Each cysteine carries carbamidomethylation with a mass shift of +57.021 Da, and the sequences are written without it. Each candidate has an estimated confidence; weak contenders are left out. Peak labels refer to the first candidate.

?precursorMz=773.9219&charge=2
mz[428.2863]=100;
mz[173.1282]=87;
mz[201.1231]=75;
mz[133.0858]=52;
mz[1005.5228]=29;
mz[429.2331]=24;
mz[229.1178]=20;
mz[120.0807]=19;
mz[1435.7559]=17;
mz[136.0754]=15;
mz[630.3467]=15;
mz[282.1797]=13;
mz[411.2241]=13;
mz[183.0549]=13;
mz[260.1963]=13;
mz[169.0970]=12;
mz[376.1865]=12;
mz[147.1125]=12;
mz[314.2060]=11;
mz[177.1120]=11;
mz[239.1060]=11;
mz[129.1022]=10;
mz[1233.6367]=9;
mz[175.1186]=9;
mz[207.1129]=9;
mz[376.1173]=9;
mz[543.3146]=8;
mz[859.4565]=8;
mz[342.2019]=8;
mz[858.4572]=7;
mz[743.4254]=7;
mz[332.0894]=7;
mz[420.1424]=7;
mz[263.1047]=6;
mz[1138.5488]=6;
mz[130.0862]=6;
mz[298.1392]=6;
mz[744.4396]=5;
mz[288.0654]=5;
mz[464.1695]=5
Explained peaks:
120.0807 imm F
129.1022 y(1)-H2O
130.0862 y(1)-NH3
147.1125 y(1)
169.0970 internal PA
173.1282 a(2)
201.1231 b(2)
229.1178 internal LD
260.1963 y(2)
263.1047 internal FD
282.1797 internal PAL
314.2060 b(3)
342.2019 internal ILD
376.1865 internal DIF
411.2241 b(4)-H2O
428.2863 y(4)
429.2331 b(4)
543.3146 y(5)
630.3467 y(6)
743.4254 y(7)
858.4572 y(8)
1005.5228 y(9)
1233.6367 y(11)
Best match: SILDIFDISDPALK (99%)
Formula: C71H115N15O23
Mass error: +0.1 ppm
Intensity explained: 73%
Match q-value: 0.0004

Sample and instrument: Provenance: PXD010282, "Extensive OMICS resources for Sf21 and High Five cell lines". Species listed for the study: Spodoptera frugiperda and Trichoplusia ni. Recorded for this sample: strain: Sf21; material: cells; extract: tryptic peptides, high pH reversed-phase prefractionated; method: MaxQuant Andromeda peak list, HCD FTMS. The proteins underwent trypsin digestion. Where isotope peaks gave a fragment's charge, it was converted to its singly charged m/z.